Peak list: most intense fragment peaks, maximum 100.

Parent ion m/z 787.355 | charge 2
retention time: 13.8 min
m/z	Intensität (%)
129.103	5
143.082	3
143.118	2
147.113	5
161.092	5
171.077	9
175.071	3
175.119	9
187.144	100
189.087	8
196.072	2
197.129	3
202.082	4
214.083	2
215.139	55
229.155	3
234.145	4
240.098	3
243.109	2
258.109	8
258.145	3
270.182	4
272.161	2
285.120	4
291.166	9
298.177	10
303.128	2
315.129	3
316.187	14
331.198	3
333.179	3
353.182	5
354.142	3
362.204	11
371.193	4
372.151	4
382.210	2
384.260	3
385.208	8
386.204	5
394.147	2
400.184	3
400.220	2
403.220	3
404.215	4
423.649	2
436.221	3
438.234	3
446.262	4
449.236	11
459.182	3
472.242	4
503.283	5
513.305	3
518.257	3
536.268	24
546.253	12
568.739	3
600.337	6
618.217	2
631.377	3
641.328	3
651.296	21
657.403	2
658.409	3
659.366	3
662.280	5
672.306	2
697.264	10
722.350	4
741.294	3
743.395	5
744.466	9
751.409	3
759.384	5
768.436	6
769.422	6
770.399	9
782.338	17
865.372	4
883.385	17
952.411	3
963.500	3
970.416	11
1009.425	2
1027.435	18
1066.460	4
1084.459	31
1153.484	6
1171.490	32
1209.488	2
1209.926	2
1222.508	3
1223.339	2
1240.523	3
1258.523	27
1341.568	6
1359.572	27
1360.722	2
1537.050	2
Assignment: TLTSSGGSTMDSSAGSK
Estimated probability: 99%
Modifications: none | Molecular formula: C60H104N18O29S | Calculated monoisotopic mass: 1572.6937 Da | Matched intensity: 69% | Source protein: DnaJ homolog subfamily A member 3, mitochondrial (DNAJA3, Q96EY1) | Species: Homo sapiens | Stretches of unproven order: T1-L2
Annotation: 147.113 (y1); 234.145 (y2); 291.166 (y3); 362.204 (y4); 449.236 (y5); 536.268 (y6); 651.296 (y7); 782.338 (y8); 883.385 (y9); 970.416 (y10); 1027.435 (y11); 1084.459 (y12); 1171.490 (y13); 1258.523 (y14); 1359.572 (y15); 215.139 (b2); 316.187 (b3); 403.220 (b4); 129.103 (y1-H2O); 518.257 (y6-H2O); 865.372 (y9-H2O); 952.411 (y10-H2O); 1009.425 (y11-H2O); 1153.484 (y13-H2O); 1240.523 (y14-H2O); 1341.568 (y15-H2O); 197.129 (b2-H2O); 298.177 (b3-H2O); 385.208 (b4-H2O); 472.242 (b5-H2O); 187.144 (a2); 161.092 (int. TS-CO); 171.077 (int. TS-H2O); 175.071 (int. SS); 189.087 (int. TS); 202.082 (int. SGG)

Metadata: The sample was sourced from Homo sapiens. Sample conditions: clinical group: histologically normal; time: adult; material: monocytes; extract: basic reversed-phase peptide fractionation; method: basic reversed-phase fractionation, LTQ Orbitrap Elite; fraction: 14. The data were collected using HCD fragmentation.